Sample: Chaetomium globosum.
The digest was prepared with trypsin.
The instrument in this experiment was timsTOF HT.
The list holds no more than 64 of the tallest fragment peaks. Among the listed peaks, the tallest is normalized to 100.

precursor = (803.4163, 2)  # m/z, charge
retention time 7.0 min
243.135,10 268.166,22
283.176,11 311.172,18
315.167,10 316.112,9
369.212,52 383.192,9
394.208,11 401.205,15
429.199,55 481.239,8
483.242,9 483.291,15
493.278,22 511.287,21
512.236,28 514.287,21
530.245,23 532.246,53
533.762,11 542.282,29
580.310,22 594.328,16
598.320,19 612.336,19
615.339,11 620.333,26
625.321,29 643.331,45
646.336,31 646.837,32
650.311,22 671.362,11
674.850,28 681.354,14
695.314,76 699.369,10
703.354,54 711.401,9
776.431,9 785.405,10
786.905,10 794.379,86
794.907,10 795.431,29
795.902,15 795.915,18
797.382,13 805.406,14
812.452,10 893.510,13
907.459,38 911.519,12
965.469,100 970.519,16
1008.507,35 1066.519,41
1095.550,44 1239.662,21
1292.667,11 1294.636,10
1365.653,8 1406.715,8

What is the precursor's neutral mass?
1604.818 Da, found by subtracting 1.00728 from the m/z and multiplying the difference by 2.

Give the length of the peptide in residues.
Peptide length = 16 residues.

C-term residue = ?
Arginine, symbol R.

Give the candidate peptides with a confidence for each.
* TVGGPVSTIVYGNEGR [secure]

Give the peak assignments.
794.379 is y(7)+, 695.314 is y(6)+, 703.354 is y(14)++, 532.246 is y(5)+, 1095.550 is y(10)+, 907.459 is y(8)+, 1008.507 is y(9)+, 646.837 is y(12)++ M+1, 646.336 is y(12)++, 674.850 is y(13)++, 493.278 is b(6)-H2O+, 580.310 is b(7)-H2O+, 511.287 is b(6)+, 598.320 is b(7)+, 311.172 is int. VGGP, 483.291 is a(6)+, 681.354 is b(8)-H2O+, 893.510 is b(10)-H2O+, 911.519 is b(10)+, 394.208 is b(5)-H2O+, 812.452 is b(9)+, 699.369 is b(8)+, 794.907 is precursor-NH3++, 315.167 is b(4)+

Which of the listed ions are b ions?
b4, b6, b7, b8, b9 and b10.

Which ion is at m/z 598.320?
m/z 598.320: b(7)+, the first 7 residues (TVGGPVS), charge 1+.